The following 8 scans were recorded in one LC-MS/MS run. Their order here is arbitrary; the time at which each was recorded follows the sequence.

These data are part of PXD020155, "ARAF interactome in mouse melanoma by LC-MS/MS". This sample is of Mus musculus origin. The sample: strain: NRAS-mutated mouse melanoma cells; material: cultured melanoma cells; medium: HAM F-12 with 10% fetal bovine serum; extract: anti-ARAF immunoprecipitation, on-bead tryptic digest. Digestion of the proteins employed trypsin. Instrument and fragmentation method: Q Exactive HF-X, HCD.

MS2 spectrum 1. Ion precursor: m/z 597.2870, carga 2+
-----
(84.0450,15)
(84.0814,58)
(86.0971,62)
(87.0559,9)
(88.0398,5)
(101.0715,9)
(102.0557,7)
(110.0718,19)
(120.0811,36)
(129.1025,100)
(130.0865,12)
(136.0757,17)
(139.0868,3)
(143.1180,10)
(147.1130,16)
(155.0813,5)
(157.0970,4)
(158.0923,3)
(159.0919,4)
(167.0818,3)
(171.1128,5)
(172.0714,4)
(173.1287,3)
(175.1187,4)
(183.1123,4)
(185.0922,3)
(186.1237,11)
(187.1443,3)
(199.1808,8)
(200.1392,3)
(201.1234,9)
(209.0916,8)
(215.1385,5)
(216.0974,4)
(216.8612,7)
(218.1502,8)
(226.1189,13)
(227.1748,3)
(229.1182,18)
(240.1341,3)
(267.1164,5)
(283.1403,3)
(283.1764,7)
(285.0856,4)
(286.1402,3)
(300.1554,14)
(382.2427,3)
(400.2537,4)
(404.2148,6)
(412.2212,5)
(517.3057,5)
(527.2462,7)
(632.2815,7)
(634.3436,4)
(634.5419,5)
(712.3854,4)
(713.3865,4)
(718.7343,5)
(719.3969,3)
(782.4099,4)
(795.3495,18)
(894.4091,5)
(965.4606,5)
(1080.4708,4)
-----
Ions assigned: 86.0971 imm L/I; 88.0398 imm D; 136.0757 imm Y; 158.0923 y1-NH3; 175.1187 y1; 201.1234 a2; 229.1182 b2; 286.1402 int(DAV); 300.1554 b3; 632.2815 y4; 795.3495 y5; 894.4091 y6; 965.4606 y7; 1080.4708 y8
Leading candidate: LDAVYYYMR - near certain, 99%
Recorded at 62.5 min

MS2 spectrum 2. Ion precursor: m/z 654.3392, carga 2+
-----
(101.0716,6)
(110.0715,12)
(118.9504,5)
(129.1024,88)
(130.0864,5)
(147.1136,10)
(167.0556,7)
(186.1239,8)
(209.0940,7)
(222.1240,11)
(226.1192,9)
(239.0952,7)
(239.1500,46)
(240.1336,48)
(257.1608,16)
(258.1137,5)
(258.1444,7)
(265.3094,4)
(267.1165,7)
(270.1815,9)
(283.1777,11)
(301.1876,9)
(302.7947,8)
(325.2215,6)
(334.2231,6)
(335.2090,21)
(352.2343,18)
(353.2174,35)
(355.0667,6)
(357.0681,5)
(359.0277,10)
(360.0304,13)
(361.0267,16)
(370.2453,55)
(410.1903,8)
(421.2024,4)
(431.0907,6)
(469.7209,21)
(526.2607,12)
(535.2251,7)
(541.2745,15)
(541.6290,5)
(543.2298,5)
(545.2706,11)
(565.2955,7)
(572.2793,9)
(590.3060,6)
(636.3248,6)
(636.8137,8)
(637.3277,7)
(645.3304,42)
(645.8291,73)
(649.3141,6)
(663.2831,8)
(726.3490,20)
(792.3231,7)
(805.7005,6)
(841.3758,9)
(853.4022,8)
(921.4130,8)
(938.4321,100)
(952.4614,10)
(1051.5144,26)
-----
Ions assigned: 101.0716 a1; 110.0715 imm H; 129.1024 y1-H2O; 130.0864 y1-NH3; 147.1136 y1; 239.1500 b2-H2O; 240.1336 b2-NH3; 257.1608 b2; 258.1444 y2-H2O; 352.2343 b3-H2O; 353.2174 b3-NH3; 370.2453 b3; 469.7209 y8(2+); 526.2607 y9(2+); 535.2251 int(PDGQH); 541.2745 y4; 565.2955 b5-NH3; 572.2793 b10-H2O(2+); 590.3060 y10(2+); 645.3304 p-H2O(2+); 645.8291 p-NH3(2+); 663.2831 int(PDGQHQ); 726.3490 y6; 841.3758 y7; 921.4130 y8-NH3; 938.4321 y8; 1051.5144 y9
Leading candidate: QKLPDGQHQEK - near certain, 99%
Recorded at 16.8 min

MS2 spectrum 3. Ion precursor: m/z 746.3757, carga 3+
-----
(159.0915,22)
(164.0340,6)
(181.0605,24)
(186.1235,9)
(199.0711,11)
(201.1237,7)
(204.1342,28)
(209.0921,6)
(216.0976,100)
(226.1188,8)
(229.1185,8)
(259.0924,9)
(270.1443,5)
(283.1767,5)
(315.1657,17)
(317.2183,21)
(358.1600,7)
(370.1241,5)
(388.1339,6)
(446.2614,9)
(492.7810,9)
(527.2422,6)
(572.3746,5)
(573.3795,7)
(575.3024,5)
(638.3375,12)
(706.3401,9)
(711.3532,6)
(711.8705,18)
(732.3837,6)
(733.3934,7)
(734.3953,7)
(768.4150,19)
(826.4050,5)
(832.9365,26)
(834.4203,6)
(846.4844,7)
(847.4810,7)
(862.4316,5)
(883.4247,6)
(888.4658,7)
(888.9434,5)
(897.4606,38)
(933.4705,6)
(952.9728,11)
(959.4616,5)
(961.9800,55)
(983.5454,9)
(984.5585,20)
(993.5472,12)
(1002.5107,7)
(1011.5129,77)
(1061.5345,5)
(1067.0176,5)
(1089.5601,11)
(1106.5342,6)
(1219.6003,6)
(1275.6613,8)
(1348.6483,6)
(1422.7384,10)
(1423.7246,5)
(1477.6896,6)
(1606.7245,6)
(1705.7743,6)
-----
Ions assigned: 186.1235 y2-H2O; 199.0711 b2-NH3; 201.1237 int(VE-CO); 204.1342 y2; 216.0976 b2; 229.1185 int(VE); 259.0924 int(EE); 315.1657 b3; 317.2183 y3; 358.1600 int(VEE); 370.1241 int(EEE-H2O); 388.1339 int(EEE); 446.2614 y4; 575.3024 y5; 638.3375 y11(2+); 706.3401 y6; 711.8705 y12(2+); 768.4150 y13(2+); 832.9365 y14(2+); 888.9434 y15-NH3(2+); 897.4606 y15(2+); 933.4705 y8; 952.9728 y16-H2O(2+); 961.9800 y16(2+); 1002.5107 y17-H2O(2+); 1011.5129 y17(2+); 1275.6613 y11; 1422.7384 y12
Leading candidate: SQVEEELFSVRVQMEELGK - near certain, 99%
Recorded at 78.4 min

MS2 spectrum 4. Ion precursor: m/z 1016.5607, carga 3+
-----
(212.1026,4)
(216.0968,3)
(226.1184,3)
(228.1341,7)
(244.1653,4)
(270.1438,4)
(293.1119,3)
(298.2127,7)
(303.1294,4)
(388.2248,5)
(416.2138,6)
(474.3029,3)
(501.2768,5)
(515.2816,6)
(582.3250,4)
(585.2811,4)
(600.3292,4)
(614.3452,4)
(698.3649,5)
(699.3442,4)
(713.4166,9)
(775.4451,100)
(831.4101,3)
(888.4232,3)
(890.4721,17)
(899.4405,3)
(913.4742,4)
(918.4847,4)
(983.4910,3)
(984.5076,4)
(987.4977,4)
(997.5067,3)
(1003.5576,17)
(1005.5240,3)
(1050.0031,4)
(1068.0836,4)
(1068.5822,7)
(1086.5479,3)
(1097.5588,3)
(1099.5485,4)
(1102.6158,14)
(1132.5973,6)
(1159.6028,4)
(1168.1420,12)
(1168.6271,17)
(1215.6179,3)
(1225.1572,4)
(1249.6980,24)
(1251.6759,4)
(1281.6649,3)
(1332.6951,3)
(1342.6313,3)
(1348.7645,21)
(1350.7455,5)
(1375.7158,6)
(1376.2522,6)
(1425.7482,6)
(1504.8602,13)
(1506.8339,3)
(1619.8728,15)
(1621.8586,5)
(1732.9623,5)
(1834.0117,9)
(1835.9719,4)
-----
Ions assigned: 216.0968 int(TN); 228.1341 int(NI); 298.2127 b3; 303.1294 int(STN); 388.2248 y7(2+); 416.2138 int(STNI); 474.3029 y4; 582.3250 b6-H2O; 600.3292 b6; 713.4166 b7; 775.4451 y7; 890.4721 y8; 997.5067 b10-NH3; 1003.5576 y9; 1068.0836 y20(2+); 1068.5822 y20(2+) iso1; 1102.6158 y10; 1132.5973 y21(2+); 1159.6028 y22-NH3(2+); 1168.1420 y22(2+); 1249.6980 y11; 1348.7645 y12; 1375.7158 y26(2+); 1504.8602 y14; 1619.8728 y15; 1732.9623 y16; 1834.0117 y17
Leading candidate: VVVSTNIAETSLTIDGVVFVIDPGFAKQK - near certain, 99%
Recorded at 99.6 min

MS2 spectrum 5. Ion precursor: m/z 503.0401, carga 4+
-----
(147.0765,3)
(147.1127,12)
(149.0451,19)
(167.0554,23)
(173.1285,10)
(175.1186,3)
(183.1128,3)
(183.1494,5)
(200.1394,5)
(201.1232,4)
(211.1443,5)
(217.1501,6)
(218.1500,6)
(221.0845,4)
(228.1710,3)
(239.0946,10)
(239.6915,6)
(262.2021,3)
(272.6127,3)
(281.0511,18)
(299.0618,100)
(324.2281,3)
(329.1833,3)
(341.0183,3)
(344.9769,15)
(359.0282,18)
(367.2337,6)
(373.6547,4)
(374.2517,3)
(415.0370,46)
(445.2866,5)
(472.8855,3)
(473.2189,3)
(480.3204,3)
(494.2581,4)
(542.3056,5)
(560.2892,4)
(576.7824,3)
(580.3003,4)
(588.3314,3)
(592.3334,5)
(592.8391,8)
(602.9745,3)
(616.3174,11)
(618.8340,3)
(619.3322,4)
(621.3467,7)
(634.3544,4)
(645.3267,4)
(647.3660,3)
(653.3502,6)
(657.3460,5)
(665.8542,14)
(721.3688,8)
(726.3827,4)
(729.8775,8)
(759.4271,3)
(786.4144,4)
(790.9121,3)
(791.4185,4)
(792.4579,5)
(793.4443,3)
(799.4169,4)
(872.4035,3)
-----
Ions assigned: 147.1127 y1; 200.1394 y2-H2O; 201.1232 y2-NH3; 211.1443 b2-NH3; 218.1500 y2; 228.1710 b2; 329.1833 y3-NH3; 588.3314 y5; 616.3174 y10(2+); 657.3460 y11-NH3(2+); 665.8542 y11(2+); 721.3688 y12-NH3(2+); 729.8775 y12(2+); 786.4144 y13(2+)
Leading candidate: VKPLLQVTRQEEELQAK - near certain, 99%
Recorded at 43.2 min

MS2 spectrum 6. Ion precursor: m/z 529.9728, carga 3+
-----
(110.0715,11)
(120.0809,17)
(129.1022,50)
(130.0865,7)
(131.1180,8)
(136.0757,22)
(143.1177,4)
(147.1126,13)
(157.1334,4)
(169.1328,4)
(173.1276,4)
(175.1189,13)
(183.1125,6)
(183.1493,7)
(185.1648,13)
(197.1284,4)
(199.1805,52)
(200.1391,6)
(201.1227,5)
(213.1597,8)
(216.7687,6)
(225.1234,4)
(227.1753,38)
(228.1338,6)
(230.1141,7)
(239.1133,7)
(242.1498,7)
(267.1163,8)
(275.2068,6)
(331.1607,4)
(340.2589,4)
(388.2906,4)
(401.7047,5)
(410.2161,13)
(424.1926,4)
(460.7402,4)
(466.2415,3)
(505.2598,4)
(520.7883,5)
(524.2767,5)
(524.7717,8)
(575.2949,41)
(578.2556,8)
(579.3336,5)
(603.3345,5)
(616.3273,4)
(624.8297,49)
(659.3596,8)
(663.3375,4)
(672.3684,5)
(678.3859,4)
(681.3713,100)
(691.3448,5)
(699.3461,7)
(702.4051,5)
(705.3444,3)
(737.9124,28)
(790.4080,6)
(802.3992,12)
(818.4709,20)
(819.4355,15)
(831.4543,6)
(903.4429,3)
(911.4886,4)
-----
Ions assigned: 136.0757 imm Y; 173.1276 int(VT-CO); 175.1189 y1; 183.1125 int(VT-H2O); 185.1648 int(IV-CO); 199.1805 a2; 201.1227 int(VT); 213.1597 int(IV); 227.1753 b2; 230.1141 int(TQ); 331.1607 int(TQT); 340.2589 b3; 401.7047 y6-NH3(2+); 410.2161 y6(2+); 460.7402 y7(2+); 524.7717 y8(2+); 575.2949 y9(2+); 624.8297 y10(2+); 672.3684 y11-H2O(2+); 681.3713 y11(2+); 705.3444 y5-NH3; 737.9124 y12(2+); 802.3992 y6-NH3; 819.4355 y6; 903.4429 y7-NH3
Leading candidate: ILIVTQTPPYMRR - near certain, 99%
Recorded at 56.2 min

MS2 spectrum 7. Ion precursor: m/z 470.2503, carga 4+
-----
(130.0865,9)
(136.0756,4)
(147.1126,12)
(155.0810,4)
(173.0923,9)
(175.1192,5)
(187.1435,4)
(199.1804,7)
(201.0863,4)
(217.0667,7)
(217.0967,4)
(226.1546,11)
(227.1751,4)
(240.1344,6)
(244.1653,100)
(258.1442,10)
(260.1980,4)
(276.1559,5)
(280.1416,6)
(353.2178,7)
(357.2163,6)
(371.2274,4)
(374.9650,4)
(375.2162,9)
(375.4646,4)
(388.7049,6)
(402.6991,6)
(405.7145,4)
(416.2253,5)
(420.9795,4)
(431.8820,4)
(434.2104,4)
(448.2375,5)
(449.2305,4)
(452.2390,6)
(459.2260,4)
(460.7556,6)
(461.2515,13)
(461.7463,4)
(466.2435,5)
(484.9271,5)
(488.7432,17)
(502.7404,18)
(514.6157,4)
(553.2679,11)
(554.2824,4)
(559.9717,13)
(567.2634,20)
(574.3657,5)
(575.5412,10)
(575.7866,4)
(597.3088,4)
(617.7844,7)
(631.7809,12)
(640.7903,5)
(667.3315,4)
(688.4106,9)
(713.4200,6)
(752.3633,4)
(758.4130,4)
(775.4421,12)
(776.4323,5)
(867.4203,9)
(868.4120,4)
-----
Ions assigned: 130.0865 y1-NH3; 147.1126 y1; 173.0923 a2; 201.0863 b2; 434.2104 b7(2+); 502.7404 b8(2+); 554.2824 b14(3+); 559.9717 y14(3+); 574.3657 y5; 688.4106 y6; 758.4130 y7-NH3; 775.4421 y7; 867.4203 b7
Leading candidate: AEHERLMHVSNLSRAK - near certain, 99%
Recorded at 23.3 min

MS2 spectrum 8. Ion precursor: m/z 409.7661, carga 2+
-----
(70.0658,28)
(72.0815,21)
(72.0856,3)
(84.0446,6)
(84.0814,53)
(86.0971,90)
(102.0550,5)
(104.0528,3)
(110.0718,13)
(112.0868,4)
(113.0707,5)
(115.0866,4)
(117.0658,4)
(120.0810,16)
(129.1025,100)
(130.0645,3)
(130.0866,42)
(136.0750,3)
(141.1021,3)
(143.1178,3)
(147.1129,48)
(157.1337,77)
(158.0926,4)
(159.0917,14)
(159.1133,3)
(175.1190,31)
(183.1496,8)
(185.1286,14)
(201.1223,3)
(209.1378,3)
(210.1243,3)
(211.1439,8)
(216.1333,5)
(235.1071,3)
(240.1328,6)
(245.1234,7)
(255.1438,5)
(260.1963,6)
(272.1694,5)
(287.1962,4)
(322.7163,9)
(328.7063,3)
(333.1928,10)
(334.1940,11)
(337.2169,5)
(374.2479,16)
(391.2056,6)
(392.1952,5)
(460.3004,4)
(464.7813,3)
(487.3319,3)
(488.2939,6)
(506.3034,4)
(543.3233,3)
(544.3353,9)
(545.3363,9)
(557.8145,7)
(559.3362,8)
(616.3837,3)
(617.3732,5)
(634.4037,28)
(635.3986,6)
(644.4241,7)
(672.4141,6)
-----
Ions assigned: 84.0814 imm K-NH3; 86.0971 imm L/I; 112.0868 imm R-NH3; 120.0810 imm F; 129.1025 y1-H2O; 130.0866 y1-NH3; 147.1129 y1; 157.1337 a2; 185.1286 b2; 260.1963 y2; 374.2479 y6(2+); 460.3004 a4; 487.3319 y4; 488.2939 b4; 559.3362 b5; 617.3732 y5-NH3; 634.4037 y5; 644.4241 a6; 672.4141 b6
Leading candidate: ALFRALK - near certain, 99%
Recorded at 33.5 min